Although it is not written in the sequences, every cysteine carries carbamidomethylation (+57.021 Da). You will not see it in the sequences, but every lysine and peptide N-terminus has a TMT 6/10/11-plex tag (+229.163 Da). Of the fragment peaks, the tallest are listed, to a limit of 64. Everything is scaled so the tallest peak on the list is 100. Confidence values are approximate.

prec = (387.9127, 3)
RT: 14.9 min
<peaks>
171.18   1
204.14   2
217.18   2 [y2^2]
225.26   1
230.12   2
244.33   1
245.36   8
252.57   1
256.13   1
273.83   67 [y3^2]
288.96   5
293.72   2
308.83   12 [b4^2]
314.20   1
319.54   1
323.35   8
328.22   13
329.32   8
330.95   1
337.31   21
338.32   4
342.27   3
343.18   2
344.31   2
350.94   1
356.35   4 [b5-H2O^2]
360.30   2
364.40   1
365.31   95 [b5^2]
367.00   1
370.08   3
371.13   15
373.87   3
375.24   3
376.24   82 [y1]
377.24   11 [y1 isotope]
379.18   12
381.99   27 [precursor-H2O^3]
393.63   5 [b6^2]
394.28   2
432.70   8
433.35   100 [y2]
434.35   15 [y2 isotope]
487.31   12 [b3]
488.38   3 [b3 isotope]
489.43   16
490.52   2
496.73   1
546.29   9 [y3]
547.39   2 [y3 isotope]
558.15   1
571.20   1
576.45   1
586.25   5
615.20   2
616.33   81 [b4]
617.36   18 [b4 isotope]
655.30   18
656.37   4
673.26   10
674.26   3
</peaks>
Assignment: TGVELGK - 0.70
Measured neutral mass: 1160.716 Da

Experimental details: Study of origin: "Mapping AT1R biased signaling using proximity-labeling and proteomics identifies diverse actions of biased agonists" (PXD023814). The origin of the sample is Homo sapiens. The enzyme used for digestion was trypsin. Fragmented using CID. Low-resolution MS/MS; allow 0.5 m/z on fragment masses.